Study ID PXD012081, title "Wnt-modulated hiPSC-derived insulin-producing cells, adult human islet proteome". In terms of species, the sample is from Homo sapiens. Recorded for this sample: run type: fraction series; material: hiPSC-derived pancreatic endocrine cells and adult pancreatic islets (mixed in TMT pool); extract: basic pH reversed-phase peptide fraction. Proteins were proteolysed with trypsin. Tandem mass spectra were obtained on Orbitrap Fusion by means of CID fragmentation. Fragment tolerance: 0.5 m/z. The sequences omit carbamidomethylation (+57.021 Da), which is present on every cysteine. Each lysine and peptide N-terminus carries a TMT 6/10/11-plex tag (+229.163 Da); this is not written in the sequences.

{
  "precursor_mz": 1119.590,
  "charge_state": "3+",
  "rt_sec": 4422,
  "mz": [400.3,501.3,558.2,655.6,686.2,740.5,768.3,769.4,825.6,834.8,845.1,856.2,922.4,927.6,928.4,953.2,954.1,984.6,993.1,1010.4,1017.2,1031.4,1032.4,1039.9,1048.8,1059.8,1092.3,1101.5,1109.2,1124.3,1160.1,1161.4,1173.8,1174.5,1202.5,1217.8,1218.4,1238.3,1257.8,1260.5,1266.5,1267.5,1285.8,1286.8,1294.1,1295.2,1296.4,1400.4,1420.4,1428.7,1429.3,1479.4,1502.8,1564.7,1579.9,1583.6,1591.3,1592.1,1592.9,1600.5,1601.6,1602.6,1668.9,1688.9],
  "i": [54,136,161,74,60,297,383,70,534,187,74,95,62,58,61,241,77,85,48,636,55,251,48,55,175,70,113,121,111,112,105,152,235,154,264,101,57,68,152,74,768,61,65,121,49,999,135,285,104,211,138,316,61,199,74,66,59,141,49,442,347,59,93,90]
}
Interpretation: unassigned